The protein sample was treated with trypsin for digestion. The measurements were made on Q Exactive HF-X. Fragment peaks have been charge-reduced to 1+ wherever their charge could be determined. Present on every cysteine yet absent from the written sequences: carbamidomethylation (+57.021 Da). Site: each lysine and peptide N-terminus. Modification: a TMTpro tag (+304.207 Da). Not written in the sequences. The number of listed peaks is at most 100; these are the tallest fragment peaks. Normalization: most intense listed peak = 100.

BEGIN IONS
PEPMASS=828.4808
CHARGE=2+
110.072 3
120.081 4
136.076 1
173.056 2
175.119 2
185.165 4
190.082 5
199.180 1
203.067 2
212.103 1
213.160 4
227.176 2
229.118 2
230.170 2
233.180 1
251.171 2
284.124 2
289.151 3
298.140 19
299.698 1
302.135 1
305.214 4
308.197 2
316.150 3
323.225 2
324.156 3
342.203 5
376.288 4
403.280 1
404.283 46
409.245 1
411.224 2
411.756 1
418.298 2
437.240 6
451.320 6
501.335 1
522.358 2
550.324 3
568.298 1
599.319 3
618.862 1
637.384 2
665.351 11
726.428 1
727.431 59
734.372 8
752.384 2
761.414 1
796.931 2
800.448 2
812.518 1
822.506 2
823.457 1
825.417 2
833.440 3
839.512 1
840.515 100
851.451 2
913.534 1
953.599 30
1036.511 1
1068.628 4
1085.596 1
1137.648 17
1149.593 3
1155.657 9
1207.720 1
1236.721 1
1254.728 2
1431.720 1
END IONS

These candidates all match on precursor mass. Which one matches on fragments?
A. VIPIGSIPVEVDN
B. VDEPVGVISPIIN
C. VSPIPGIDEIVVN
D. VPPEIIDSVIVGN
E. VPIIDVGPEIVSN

Select D (VPPEIIDSVIVGN). b and y ions matched in the spectrum: 1 for A, 2 for B, 1 for C, 10 for D and 2 for E.

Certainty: very high
Ions assigned: b5 840.52 | b4 727.43 | b1 404.28 | b6 953.60 | int. IDS-H2O 298.14 | b8-H2O 1137.65 | int. PPEIID 665.35 | b8 1155.66 | int. PPEI 437.24 | y2 190.08 | int. IID 342.20 | b7 1068.63 | int. VI 213.16 | int. VI-CO 185.17 | intact tag 305.21 | a1 376.29 | int. PPEII 550.32 | int. IDS 316.15 | y3 289.15 | int. PPE 324.16 | int. ID 229.12 | int. DS 203.07 | y2-NH3 173.06 | b9 1254.73 | int. II 227.18 | int. DSV-H2O 284.12 | b5-H2O 822.51 | b9-H2O 1236.72 | int. DSV 302.14 | a5 812.52 | b2 501.34 | int. II-CO 199.18 | int. PEIID 568.30